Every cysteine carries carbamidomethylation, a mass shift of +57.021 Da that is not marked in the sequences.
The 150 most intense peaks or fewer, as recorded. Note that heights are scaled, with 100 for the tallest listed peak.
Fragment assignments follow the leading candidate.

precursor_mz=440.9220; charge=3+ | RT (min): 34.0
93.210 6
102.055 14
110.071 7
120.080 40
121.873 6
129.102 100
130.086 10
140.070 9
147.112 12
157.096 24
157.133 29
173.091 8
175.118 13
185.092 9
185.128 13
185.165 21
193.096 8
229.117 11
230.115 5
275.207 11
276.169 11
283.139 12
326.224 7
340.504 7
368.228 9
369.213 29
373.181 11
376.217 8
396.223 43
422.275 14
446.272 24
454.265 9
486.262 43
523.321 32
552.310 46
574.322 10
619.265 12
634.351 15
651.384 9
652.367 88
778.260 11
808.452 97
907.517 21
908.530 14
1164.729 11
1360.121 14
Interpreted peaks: 102.06: immonium E | 120.08: immonium F | 129.10: y1-H2O | 130.09: y1-NH3 | 147.11: y1 | 157.10: int(VG) | 157.13: int(AI-CO) | 173.09: int(TA) | 185.13: int(AI) | 229.12: int(VE) | 230.12: b2 | 275.21: y2 | 276.17: int(FK) | 283.14: b3-H2O | 376.22: y6(2+) | 396.22: b4-H2O | 422.28: y3 | 454.27: y8(2+) | 523.32: y4 | 552.31: b6-H2O | 634.35: y5-H2O | 651.38: b7-H2O | 652.37: y5 | 808.45: y7 | 907.52: y8
Best candidate: QTAIVGVETFKK
Confidence: 99%
Monoisotopic mass: 1319.7449 Da; Cleavages seen: 9 of 11; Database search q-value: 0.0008

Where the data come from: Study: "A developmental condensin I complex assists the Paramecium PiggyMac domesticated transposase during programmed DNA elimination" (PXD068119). The material is from Paramecium tetraurelia. Digestion of the proteins employed trypsin. For these measurements the instrument was timsTOF Pro 2.